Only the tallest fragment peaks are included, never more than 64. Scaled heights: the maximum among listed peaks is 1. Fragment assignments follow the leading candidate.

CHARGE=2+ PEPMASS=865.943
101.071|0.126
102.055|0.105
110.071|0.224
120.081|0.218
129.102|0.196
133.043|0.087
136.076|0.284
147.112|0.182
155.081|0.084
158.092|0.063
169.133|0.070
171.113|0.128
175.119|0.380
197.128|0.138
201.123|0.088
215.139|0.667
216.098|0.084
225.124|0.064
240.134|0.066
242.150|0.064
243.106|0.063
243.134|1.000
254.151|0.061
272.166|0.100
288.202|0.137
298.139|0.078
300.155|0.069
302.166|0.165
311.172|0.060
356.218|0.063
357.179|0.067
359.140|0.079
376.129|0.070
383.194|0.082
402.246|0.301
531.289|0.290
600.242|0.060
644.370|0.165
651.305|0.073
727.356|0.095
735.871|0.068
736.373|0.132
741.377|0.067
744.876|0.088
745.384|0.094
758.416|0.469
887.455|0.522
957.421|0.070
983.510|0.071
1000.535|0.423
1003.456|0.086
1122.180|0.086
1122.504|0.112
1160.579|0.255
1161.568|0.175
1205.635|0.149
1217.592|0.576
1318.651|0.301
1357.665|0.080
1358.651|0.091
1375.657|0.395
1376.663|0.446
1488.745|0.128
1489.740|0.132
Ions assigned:
102.055	imm(E)
133.043	imm(C(cam))
158.092	y1-NH3
171.113	int LG
175.119	y1
215.139	a2
216.098	int GTG
225.124	b2-H2O
243.134	b2
288.202	y2
300.155	int ELG
356.218	b3
357.179	int LEN
376.129	int GTGC(+57.02)
402.246	y3
531.289	y4
644.370	y5
651.305	y11-NH3++
735.871	y13-H2O++
736.373	y13-NH3++
744.876	y13++
745.384	y13++ isotope
758.416	y6
887.455	y7
983.510	y8-NH3
1000.535	y8
1160.579	y9
1217.592	y10
1318.651	y11
1357.665	y12-H2O
1358.651	y12-NH3
1375.657	y12
1376.663	y12 isotope
1488.745	y13
1489.740	y13 isotope
Suggested sequence: LELGTGC(+57.02)LENLENLR (prob. 99%)
Chemical formula: C72H123N21O26S
Monoisotopic mass: 1729.8669 Da
Explained intensity: 71%
Cleavages seen: 13 of 14
Source protein: CD180 antigen (Cd180, Q62192)
Position in protein: 359-373
Species: Mus musculus
Observed mass: 1729.871 Da

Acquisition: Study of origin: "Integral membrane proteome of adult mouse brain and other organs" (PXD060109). Sample origin: Mus musculus. Sample details: genotype: wild type; material: spleen; extract: integral membrane fraction (carbonate-extracted); time: adult. The proteins underwent trypsin digestion.